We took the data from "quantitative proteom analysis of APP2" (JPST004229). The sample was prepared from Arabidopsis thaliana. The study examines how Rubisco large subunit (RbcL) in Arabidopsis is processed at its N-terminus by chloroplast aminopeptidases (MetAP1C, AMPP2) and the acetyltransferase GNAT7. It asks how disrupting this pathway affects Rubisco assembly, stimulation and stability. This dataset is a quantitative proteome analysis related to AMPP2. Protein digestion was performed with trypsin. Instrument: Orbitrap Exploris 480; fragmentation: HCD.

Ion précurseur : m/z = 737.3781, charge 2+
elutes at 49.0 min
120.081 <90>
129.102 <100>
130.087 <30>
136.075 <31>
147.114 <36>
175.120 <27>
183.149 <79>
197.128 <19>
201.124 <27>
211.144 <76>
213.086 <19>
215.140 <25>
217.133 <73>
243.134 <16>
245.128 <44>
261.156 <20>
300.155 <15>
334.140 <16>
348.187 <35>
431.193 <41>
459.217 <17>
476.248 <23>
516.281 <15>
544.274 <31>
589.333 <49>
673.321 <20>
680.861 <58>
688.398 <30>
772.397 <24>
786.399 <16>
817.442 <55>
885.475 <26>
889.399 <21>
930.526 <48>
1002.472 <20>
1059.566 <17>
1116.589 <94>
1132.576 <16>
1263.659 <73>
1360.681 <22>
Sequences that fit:
#1 TGISLIYDTTDFK | very likely
#2 TIGSLIYDTTDFK | long shot
The order of two neighbouring residues is in doubt.
Chemical formula: C67H104N14O23
Calculated mass: 1472.7399 Da
Neutral mass: 1472.742 Da
Fragment matches (top candidate): immonium F at 120.081; y1-H2O at 129.102; y1-NH3 at 130.087; immonium Y at 136.075; y1 at 147.114; y7 at 889.399; y8 at 1002.472
Probable co-eluting peptide: LPFGEIEVLQSNK (2+), giving b2 at 211.144; y2 at 261.156; y3 at 348.187; y4 at 476.248; b5 at 544.274; y5 at 589.333; y6 at 688.398; b7 at 786.399; y7 at 817.442; b8 at 885.475; y8 at 930.526; y9 at 1059.566; y10 at 1116.589; y11 at 1263.659